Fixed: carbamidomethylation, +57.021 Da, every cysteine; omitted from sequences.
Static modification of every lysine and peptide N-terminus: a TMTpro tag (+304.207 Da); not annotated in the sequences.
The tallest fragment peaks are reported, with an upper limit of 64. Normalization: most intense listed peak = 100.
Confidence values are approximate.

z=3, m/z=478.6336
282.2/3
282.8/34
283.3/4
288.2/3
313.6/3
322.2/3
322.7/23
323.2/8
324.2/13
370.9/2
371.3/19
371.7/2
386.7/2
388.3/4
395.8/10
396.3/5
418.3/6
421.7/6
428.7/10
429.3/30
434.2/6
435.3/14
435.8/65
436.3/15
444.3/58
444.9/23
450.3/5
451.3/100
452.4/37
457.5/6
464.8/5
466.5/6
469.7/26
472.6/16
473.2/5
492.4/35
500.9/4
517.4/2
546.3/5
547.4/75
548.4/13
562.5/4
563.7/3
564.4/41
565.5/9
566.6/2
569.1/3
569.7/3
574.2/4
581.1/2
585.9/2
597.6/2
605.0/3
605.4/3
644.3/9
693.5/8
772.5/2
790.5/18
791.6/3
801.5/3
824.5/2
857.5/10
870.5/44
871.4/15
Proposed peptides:
1) ELPPEIK [almost certain]
Modifications: only the fixed ones; Chemical formula: C54[13C]14H114N10[15N]4O18; Error: +0.2 ppm; Share of listed intensity explained: 71%; Bonds covered: 6 of 6; Protein match: Lysine--tRNA ligase (lysS, A0A291QD73); Taxon: Streptomyces formicae; Residues whose order the peaks leave open: none
Ion assignments: y1 451.3, y2 564.4, y2^2 282.8, y3 693.5, y4 790.5, y4^2 395.8, y5^2 444.3, y6^2 500.9, b1 434.2, b2 547.4, b3 644.3, b3^2 322.7, b4^2 371.3, b5 870.5, b5^2 435.8, b6^2 492.4, precursor-18^3 472.6, y1+i 452.4, b2+i 548.4, y2+i 565.5, y4+i 791.6, b5+i 871.4

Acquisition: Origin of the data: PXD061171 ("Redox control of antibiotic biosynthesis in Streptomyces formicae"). Biological source: Streptomyces formicae. Sample conditions: material: whole-cell biomass; medium: SFM agar; time: 5 days growth. Enzyme: trypsin. Run on Orbitrap Eclipse, fragmented with CID. Expect fragment mass errors of up to 0.5 m/z.